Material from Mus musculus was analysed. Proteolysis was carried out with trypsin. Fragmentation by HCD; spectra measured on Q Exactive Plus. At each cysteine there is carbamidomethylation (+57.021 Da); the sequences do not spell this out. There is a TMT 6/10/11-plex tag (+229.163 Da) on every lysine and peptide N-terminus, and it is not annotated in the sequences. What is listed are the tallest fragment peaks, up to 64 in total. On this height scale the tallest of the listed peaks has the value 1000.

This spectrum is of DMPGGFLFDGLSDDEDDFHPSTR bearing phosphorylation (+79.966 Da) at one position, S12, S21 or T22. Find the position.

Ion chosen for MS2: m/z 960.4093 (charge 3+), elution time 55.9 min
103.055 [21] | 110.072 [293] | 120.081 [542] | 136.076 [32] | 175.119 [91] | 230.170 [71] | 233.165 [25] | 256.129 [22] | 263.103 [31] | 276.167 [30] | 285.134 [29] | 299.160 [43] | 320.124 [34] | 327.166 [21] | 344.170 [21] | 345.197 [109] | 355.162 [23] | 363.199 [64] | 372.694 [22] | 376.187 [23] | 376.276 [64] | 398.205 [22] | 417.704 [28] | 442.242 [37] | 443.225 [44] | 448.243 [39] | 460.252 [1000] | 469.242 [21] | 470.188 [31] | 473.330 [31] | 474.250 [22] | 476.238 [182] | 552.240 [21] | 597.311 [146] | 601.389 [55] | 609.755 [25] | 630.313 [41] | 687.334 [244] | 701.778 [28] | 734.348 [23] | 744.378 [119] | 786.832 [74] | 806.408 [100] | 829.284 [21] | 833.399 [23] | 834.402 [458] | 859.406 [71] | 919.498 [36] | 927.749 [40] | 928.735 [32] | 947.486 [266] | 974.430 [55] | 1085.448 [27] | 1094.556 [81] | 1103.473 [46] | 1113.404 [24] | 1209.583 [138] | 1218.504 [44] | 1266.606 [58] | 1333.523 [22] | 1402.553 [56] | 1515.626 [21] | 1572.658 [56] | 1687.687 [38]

The location is S12: DMPGGFLFDGLS(+79.97)DDEDDFHPSTR. Ion evidence (y4 at 460.252, y5 at 597.311 and y6 at 744.378) fits S12, not S21. The assignment to S12 agrees with y4 at 460.252, y5 at 597.311 and y6 at 744.378, while the assignment to T22 does not.

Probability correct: 99%
What each peak is: y1 (175.12) | y2 (276.17) | y3 (363.20) | y4 (460.25) | y5 (597.31) | y5^2+ (299.16) | y6 (744.38) | y6^2+ (372.69) | y7 (859.41) | y8 (974.43) | y9 (1103.47) | y9^2+ (552.24) | y10 (1218.50) | y10^2+ (609.76) | y11 (1333.52) | b1 (345.20) | b2 (476.24) | b4 (630.31) | b5 (687.33) | b6 (834.40) | b7 (947.49) | b8 (1094.56) | b9 (1209.58) | b10 (1266.61) | y4-18 (442.24) | y4-17 (443.23) | y12-98 (1402.55) | y12-98^2+ (701.78) | y13-98 (1515.63) | y14-98 (1572.66) | y14-98^2+ (786.83) | y15-98 (1687.69) | a2 (448.24) | a6 (806.41) | a7 (919.50) | precursor-98^3+ (927.75) | internal-FD (263.10) | internal-FH (285.13) | internal-FDG (320.12) | internal-LFD (376.19) | immonium H (110.07) | immonium F (120.08) | intact tag (230.17)